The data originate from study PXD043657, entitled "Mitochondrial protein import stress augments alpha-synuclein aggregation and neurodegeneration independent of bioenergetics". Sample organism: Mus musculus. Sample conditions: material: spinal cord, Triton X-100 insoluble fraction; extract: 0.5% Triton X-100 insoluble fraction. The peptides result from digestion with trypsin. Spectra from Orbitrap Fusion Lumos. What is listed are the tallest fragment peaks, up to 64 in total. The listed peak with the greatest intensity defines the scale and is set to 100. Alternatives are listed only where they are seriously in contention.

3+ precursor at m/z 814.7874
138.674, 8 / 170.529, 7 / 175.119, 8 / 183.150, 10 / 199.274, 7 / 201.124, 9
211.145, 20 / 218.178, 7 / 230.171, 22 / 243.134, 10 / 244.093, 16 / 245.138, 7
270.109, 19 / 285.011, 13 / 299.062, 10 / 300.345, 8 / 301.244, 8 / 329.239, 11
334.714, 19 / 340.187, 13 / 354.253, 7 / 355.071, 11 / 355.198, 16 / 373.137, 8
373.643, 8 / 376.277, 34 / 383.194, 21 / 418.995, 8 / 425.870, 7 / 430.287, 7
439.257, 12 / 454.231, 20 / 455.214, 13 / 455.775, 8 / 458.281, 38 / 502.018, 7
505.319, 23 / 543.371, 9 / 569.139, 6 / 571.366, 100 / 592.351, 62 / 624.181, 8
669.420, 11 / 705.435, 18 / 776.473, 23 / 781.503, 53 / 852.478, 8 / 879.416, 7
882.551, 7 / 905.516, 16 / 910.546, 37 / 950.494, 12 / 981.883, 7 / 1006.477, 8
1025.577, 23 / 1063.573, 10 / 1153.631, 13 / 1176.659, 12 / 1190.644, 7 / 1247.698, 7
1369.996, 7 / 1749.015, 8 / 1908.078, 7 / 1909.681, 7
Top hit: (tmt)-VELPLEDQVGDLEALSEK(tmt) [0.99]
Mods: a TMT 6/10/11-plex tag on the N-terminus and a TMT 6/10/11-plex tag on K18; Molecular formula: C102[13C]8H182N22[15N]2O37; Matched intensity: 63%; Backbone bonds with an ion: 14 of 17; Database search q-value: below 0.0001; Protein match: A-kinase anchor protein 12 (Akap12, Q9WTQ5); Measured neutral mass: 2441.340 Da; Residues whose order the peaks leave open: P4-L5, G10-L12
Ion assignments: y1 (376.277), y2 (505.319), y3 (592.351), y4 (705.435), y5 (776.473), y6 (905.516), y9 (1190.644), b1 (329.239), b2 (458.281), b3 (571.366), b5 (781.503), b6 (910.546), b7 (1025.577), b8 (1153.631), a1 (301.244), a2 (430.287), a3 (543.371), a6 (882.551), LP-CO internal (183.150), LS internal (201.124), LP internal (211.145), EL internal (243.134), DQ internal (244.093), ELP internal (340.187), EDQ internal (373.137), PLED internal (455.214), cleaved tag (230.171)